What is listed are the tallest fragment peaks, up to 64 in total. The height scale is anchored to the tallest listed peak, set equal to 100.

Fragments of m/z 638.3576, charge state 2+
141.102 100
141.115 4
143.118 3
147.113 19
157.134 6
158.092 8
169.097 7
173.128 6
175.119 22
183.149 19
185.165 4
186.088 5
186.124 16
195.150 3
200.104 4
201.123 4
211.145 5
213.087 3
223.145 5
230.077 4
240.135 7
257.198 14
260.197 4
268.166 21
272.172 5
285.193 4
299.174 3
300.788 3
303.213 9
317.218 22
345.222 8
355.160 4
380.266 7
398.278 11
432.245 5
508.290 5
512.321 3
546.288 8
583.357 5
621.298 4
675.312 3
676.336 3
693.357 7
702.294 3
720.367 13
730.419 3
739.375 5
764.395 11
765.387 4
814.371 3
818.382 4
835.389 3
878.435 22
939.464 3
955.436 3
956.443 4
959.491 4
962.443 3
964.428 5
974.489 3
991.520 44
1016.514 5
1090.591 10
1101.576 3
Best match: K(+57.02)VINAFNDGLK [uncertain, 50%]; (+57.02)-KVINAFNDGLK [uncertain, 40%]
Fragment ions (best match):
| m/z | ion |
|---|---|
| 147.113 | y1 |
| 158.092 | int NA-CO |
| 186.088 | int NA |
| 230.077 | int ND |
| 257.198 | a2 |
| 260.197 | y2 |
| 268.166 | b2-NH3 |
| 285.193 | b2 |
| 299.174 | int INA |
| 317.218 | y3 |
| 380.266 | b3-H2O |
| 398.278 | b3 |
| 432.245 | y4 |
| 512.321 | b4 |
| 546.288 | y5 |
| 583.357 | b5 |
| 676.336 | y6-NH3 |
| 693.357 | y6 |
| 730.419 | b6 |
| 764.395 | y7 |
| 878.435 | y8 |
| 959.491 | b8 |
| 974.489 | y9-NH3 |
| 991.520 | y9 |
| 1016.514 | b9 |
| 1090.591 | y10 |

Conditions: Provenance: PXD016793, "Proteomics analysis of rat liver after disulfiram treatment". The specimen is from Rattus norvegicus. The sample: strain: Sprague-Dawley; material: liver; treatment: disulfiram; dose: 100 mg/kg body weight; medium: standard diet; time: 12 weeks. Protease: trypsin. Setup: Q Exactive, HCD.